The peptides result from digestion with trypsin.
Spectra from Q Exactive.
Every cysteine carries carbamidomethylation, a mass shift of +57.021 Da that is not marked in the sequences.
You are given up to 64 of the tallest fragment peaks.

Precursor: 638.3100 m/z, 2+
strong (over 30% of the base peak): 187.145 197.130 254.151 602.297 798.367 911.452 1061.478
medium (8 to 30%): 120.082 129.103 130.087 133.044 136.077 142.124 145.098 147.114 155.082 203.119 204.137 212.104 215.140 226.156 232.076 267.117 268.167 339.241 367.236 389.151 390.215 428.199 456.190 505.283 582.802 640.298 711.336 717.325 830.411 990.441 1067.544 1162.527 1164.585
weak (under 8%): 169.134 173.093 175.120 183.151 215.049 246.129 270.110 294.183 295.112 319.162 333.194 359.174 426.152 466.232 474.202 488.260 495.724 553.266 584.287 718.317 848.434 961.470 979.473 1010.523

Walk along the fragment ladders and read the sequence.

A precursor at m/z 638.3100 with charge 2+ means a neutral mass of 1274.605 Da.

y ladder as read from the C-terminus, with water plus a proton (19.018) as the base:
y1 147.114: +128.096 = K
y2 333.194: +186.080 = W
y3 390.215: +57.021 = G
y5 602.297: +212.082 = a gap (could be D + P, in either order)
y6 717.325: +115.028 = D
y7 830.411: +113.086 = L/I
y8 990.441: +160.030 = C(+57.02)
y9 1061.478: +71.037 = A
y10 1162.527: +101.049 = T
From the last y ion to the intact peptide (MH+): 113.09 = L/I

From these steps alone: LTACLD<gap 212.082>GWK. Each L may be isoleucine.

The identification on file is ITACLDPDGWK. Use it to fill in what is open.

PD accounts for the 212.082 gap (calc. 212.080).
Whole peptide: calculated 1274.597 Da, measured 1274.605.

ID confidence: confident
Peak identities: 147.114 y1 +K, 333.194 y2 +W, 390.215 y3 +G, 602.297 y5 +PD, 717.325 y6 +D, 830.411 y7 +L, 990.441 y8 +C, 495.724 y8^2, 1061.478 y9 +A, 1162.527 y10 +T, 215.140 b2 +IT, 129.103 y1-H2O, 130.087 y1-NH3, 584.287 y5-H2O, 197.130 b2-H2O, 268.167 b3-H2O, 428.199 b4-H2O, 187.145 a2, 145.098 internal-TA-CO, 155.082 internal-TA-H2O, 173.093 internal-TA, 232.076 internal-AC, 270.110 internal-PDG, 389.151 internal-CLD, 456.190 internal-PDGW, 133.044 imm. C(cam)